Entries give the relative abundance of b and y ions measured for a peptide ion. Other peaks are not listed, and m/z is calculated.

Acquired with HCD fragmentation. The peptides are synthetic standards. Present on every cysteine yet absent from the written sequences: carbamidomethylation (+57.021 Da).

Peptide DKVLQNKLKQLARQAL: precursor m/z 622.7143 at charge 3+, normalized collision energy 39
132.102 43 y1
203.139 9 y2
244.129 66 b2
343.198 52 b3
456.282 12 b4
464.290 7 y8²⁺
470.285 11 b8²⁺
487.299 21 y4
558.336 44 y5
584.340 9 b5
584.880 8 y10²⁺
598.362 9 b10²⁺
641.901 14 y11²⁺
671.420 69 y6
705.931 16 y12²⁺
762.473 23 y13²⁺
799.478 85 y7
812.007 12 y14²⁺
927.573 100 y8
1040.657 46 y9
1168.752 10 y10
1282.795 19 y11

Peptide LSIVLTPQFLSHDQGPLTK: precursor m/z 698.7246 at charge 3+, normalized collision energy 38
147.113 23 y1
201.123 100 b2
248.160 52 y2
314.207 48 b3
361.245 6 y3
413.276 20 b4
448.235 8 y8²⁺
458.297 28 y4
491.751 7 y9²⁺
515.319 37 y5
548.293 4 y10²⁺
621.828 12 y11²⁺
643.377 33 y6
685.857 5 y12²⁺
734.383 77 y13²⁺
758.404 31 y7
784.907 20 y14²⁺
841.449 3 y15²⁺
895.463 29 y8
982.495 52 y9
1095.579 30 y10
1242.648 32 y11
1370.706 6 y12
1451.789 2 b13
1467.759 26 y13
1568.807 2 y14

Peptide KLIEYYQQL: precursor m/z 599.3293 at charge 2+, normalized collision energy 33
132.102 27 y1
242.186 7 b2
260.160 26 y2
355.270 33 b3
388.219 6 y3
405.723 2 b6²⁺
469.753 1 b7²⁺
484.313 25 b4
533.782 2 b8²⁺
551.282 3 y4
647.376 100 b5
714.346 1 y5
810.440 67 b6
938.498 41 b7
1066.557 8 b8

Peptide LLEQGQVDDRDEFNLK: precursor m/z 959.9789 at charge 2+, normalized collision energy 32
147.113 55 y1
227.175 100 b2
260.197 54 y2
356.218 37 b3
374.240 35 y3
484.277 7 b4
521.308 25 y4
650.351 23 y5
669.357 6 b6
689.833 4 y11²⁺
699.828 5 b12²⁺
718.344 8 y12²⁺
773.363 18 b13²⁺
782.374 39 y13²⁺
830.384 14 b14²⁺
846.895 44 y14²⁺
903.437 22 y15²⁺
921.479 44 y7
1036.506 50 y8
1151.533 37 y9
1250.601 30 y10
1269.607 24 b11
1398.650 23 b12
1435.681 51 y12
1545.718 16 b13
1563.740 7 y13
1659.761 17 b14
1692.782 5 y14

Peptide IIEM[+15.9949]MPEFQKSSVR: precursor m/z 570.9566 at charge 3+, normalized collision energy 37
175.119 17 y1
227.175 16 b2
356.218 3 b3
361.219 6 y3
426.240 9 y7²⁺
448.251 26 y4
539.288 70 y9²⁺
576.346 22 y5
604.808 14 y10²⁺
678.326 4 y11²⁺
704.405 18 y6
742.847 7 y12²⁺
851.473 30 y7
980.516 17 y8
1077.569 100 y9
1208.609 13 y10

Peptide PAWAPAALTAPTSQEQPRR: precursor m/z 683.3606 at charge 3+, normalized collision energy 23
169.097 10 b2
175.119 1 y1
355.176 12 b3
426.214 30 b4
523.266 1 b5
549.786 1 y9²⁺
585.305 1 y10²⁺
594.303 1 b6
635.829 3 y11²⁺
665.341 2 b7
692.371 3 y12²⁺
727.889 3 y13²⁺
763.408 3 y14²⁺
778.425 1 b8
811.934 100 y15²⁺
847.453 23 y16²⁺
940.492 29 y17²⁺
976.011 7 y18²⁺

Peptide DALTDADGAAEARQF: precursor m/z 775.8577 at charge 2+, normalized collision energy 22
166.086 3 y1
187.071 44 b2
294.145 29 y2
300.155 93 b3
401.203 79 b4
450.246 53 y3
516.230 34 b5
518.246 2 y10²⁺
521.283 81 y4
575.760 2 y11²⁺
587.267 43 b6
626.284 48 y12²⁺
629.289 10 b13²⁺
650.326 66 y5
682.826 51 y13²⁺
693.318 28 b14²⁺
702.294 30 b7
721.363 100 y6
759.316 13 b8
792.400 23 y7
830.353 36 b9
849.421 73 y8
901.390 20 b10
964.448 70 y9
1030.432 15 b11
1035.485 40 y10
1101.469 8 b12
1150.512 56 y11
1251.560 53 y12
1257.571 18 b13
1364.644 2 y13
1385.629 1 b14

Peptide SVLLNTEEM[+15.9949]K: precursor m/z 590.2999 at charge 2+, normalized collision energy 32
147.113 29 y1
187.108 100 b2
294.148 16 y2
300.192 66 b3
413.276 5 b4
423.191 16 y3
440.708 5 y7²⁺
497.250 14 y8²⁺
552.233 10 y4
653.281 21 y5
767.324 87 y6
880.408 55 y7
993.492 55 y8

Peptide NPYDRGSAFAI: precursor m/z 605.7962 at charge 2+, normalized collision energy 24
132.102 15 y1
203.139 37 y2
212.103 3 b2
350.207 6 y3
375.166 3 b3
421.245 2 y4
431.196 5 b8²⁺
490.193 2 b4
500.248 4 y9²⁺
504.730 38 b9²⁺
540.249 100 b10²⁺
548.775 25 y10²⁺
646.294 2 b5
721.399 3 y7
790.348 6 b7
836.426 7 y8
861.385 20 b8
999.489 11 y9
1008.453 41 b9
1079.490 29 b10

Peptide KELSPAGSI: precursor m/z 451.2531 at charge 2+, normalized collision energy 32
132.102 100 y1
219.134 61 y2
258.145 43 b2
276.155 7 y3
278.160 12 b5²⁺
313.679 4 b6²⁺
342.190 3 b7²⁺
347.193 2 y4
371.229 18 b3
385.706 2 b8²⁺
444.245 20 y5
458.261 41 b4
531.277 7 y6
555.314 3 b5
626.351 27 b6
683.372 51 b7
770.404 36 b8

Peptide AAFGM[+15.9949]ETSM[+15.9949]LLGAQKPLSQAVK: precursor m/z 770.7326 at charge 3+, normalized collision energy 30
143.081 32 b2
147.113 29 y1
246.181 16 y2
290.150 17 b3
317.218 13 y3
347.171 15 b4
371.727 3 y7²⁺
435.774 6 y8²⁺
445.277 5 y4
494.207 10 b5
532.309 11 y5
563.833 26 y11²⁺
620.375 14 y12²⁺
623.249 4 b6
645.393 4 y6
676.917 10 y13²⁺
742.446 100 y7
750.434 14 y14²⁺
793.950 29 y15²⁺
844.474 37 y16²⁺
870.541 16 y8
908.995 41 y17²⁺
982.513 9 y18²⁺
998.599 15 y9
1011.024 26 y19²⁺
1126.658 41 y11
1239.742 13 y12
1352.826 5 y13